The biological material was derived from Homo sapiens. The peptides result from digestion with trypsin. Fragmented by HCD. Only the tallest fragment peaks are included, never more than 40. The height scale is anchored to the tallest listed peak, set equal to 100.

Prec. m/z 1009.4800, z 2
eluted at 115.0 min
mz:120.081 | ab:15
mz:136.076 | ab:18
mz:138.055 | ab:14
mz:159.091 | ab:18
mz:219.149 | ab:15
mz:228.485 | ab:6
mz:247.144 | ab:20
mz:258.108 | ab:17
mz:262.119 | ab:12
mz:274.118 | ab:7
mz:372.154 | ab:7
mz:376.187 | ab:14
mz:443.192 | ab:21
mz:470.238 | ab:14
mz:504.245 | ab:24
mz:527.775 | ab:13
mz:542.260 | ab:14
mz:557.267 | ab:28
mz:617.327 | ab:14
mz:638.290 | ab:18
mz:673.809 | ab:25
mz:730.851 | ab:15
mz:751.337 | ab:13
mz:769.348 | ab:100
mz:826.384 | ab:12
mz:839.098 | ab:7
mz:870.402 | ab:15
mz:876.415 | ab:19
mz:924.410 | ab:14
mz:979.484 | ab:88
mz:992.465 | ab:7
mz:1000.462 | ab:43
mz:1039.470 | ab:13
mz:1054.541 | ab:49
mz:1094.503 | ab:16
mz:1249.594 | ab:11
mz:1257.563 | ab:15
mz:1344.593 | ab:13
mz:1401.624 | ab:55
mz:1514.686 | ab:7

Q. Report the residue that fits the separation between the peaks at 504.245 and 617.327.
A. Measured gap 113.082 versus residue mass 113.084: a match to leucine or isoleucine (L/I).

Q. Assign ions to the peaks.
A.
120.081  imm(F)
136.076  imm(Y)
219.149  a2
247.144  b2
258.108  int. EQ
376.187  b3
470.238  y4
504.245  b4
557.267  y5
617.327  b5
751.337  y7-H2O
769.348  y7
979.484  y9
1000.462  p-H2O^2
1039.470  b9
1094.503  y10
1249.594  b11
1257.563  y11
1344.593  y12
1401.624  y13
1514.686  y14

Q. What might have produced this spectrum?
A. FVEQLGSYDPLPN(deam)SHGEK
Match confidence: 0.99
Not ruled out: none close

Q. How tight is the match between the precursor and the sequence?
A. Using the theoretical m/z of 1009.4787, one obtains an error of +1.3 ppm.

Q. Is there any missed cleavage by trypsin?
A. No missed cleavages.

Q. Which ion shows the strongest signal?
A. The m/z 769.348 peak is y7, meaning the last 7 residues (PNSHGEK), charge 1+.

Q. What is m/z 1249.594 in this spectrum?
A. m/z 1249.594 represents b11, namely the first 11 residues (FVEQLGSYDPL), charge 1+.